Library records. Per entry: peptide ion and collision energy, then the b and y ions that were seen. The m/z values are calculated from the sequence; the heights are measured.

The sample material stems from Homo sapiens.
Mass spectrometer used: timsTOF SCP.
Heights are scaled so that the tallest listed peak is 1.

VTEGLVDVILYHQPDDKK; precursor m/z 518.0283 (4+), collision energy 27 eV
275.208  0.26 y2
387.187  0.54 b4
390.235  0.51 y3
434.220  0.79 y7(2+)
500.271  0.57 b5
515.751  0.70 y8(2+)
572.293  0.68 y9(2+)
599.340  0.31 b6
602.314  0.41 y5
628.835  1.00 y10(2+)
678.370  0.78 y11(2+)
714.367  0.50 b7
730.373  0.47 y6
735.883  0.57 y12(2+)
867.432  0.26 y7
870.470  0.43 y15(2+)

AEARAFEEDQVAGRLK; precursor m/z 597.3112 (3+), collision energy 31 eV
272.124  0.27 b3
272.682  0.35 y5(2+)
322.216  0.47 y6(2+)
388.190  0.33 b7(2+)
428.225  0.28 b4
443.759  0.39 y8(2+)
452.712  0.51 b8(2+)
473.319  0.56 y4
499.262  0.15 b5
508.280  0.26 y9(2+)
510.225  0.35 b9(2+)
544.357  1.00 y5
572.801  0.45 y10(2+)
574.254  0.40 b10(2+)
643.425  0.41 y6
646.331  0.46 b6
646.336  0.15 y11(2+)
771.484  0.31 y7
775.373  0.33 b7
795.423  0.31 y14(2+)
904.416  0.09 b8
1019.443  0.18 b9
1147.501  0.35 b10
1518.802  0.03 y13

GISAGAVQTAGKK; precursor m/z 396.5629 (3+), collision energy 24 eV
258.145  0.64 b3
332.229  0.69 y3
366.224  0.92 y7(2+)
386.203  0.45 b5
401.743  0.90 y8(2+)
403.266  0.62 y4
430.253  1.00 y9(2+)
457.241  0.47 b6
465.772  0.81 y10(2+)
504.314  0.58 y5
509.288  0.82 y11(2+)
632.373  0.77 y6
731.441  0.89 y7
802.478  0.46 y8
859.500  0.90 y9
930.537  0.56 y10

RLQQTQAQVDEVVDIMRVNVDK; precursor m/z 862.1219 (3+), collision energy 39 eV
361.208  0.19 y3
398.251  0.26 b3
475.251  0.36 y4
477.759  0.57 b8(2+)
487.776  0.81 y8(2+)
526.310  0.26 b4
574.320  0.47 y5
649.328  0.65 b11(2+)
698.863  0.43 b12(2+)
708.879  0.45 y12(2+)
748.397  0.33 b13(2+)
755.416  0.35 b6
826.453  0.63 b7
861.461  0.10 y7
862.452  1.00 b15(2+)
1089.572  0.37 y9
1219.626  0.67 b21(2+)

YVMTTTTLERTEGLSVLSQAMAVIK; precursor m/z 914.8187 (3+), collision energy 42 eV
263.139  0.84 b2
359.265  0.62 y3
394.180  0.27 b3
430.302  0.64 y4
480.781  0.70 y9(2+)
495.227  0.41 b4
561.343  0.47 y5
596.275  0.39 b5
632.380  0.55 y6
697.323  0.37 b6
713.848  0.77 b12(2+)
742.359  0.65 b13(2+)
760.439  0.62 y7
798.370  0.54 b7
798.901  0.82 b14(2+)
842.417  0.72 b15(2+)
847.471  0.32 y8
851.980  0.32 y16(2+)
916.501  0.66 y17(2+)
960.555  0.44 y9
973.043  0.40 y18(2+)
992.009  0.39 b18(2+)
1023.567  0.66 y19(2+)
1074.091  0.65 y20(2+)
1091.557  1.00 b20(2+)
1124.615  0.12 y21(2+)
1146.655  0.68 y11
1175.138  0.43 y22(2+)
1240.659  0.13 y23(2+)
1426.688  0.19 b12
1445.803  0.15 y14

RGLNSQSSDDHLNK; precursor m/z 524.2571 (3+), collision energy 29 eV
327.214  0.43 b3
441.257  0.58 b4
528.289  0.51 b5
655.808  1.00 b12(2+)
656.347  0.41 b6
741.353  0.36 y6
828.385  0.37 y7
915.417  0.49 y8
945.438  0.66 b9

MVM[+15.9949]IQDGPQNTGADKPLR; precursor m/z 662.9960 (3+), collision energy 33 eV
378.152  0.58 b3
378.722  0.94 y7(2+)
385.256  0.89 y3
429.246  0.60 y8(2+)
491.236  0.59 b4
513.351  0.92 y4
550.296  0.43 y10(2+)
598.823  0.58 y11(2+)
619.294  0.69 b5
627.333  0.67 y12(2+)
628.378  0.53 y5
684.847  1.00 y13(2+)
699.415  0.48 y6
734.321  0.48 b6
748.876  0.14 y14(2+)
756.436  0.97 y7
791.343  0.32 b7
805.418  0.76 y15(2+)
857.484  0.62 y8
878.936  0.57 y16(2+)
928.470  0.48 y17(2+)
971.527  0.36 y9
1099.585  0.47 y10
1130.497  0.45 b10
1196.638  0.20 y11
1231.545  0.13 b11

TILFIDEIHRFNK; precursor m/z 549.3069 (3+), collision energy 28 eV
328.223  0.47 b3
407.738  0.27 y6(2+)
529.773  0.60 y8(2+)
586.315  0.48 y9(2+)
659.849  0.66 y10(2+)
701.384  0.41 y5
716.391  1.00 y11(2+)
772.933  0.55 y12(2+)
814.468  0.24 y6
943.511  0.24 y7
1058.538  0.38 y8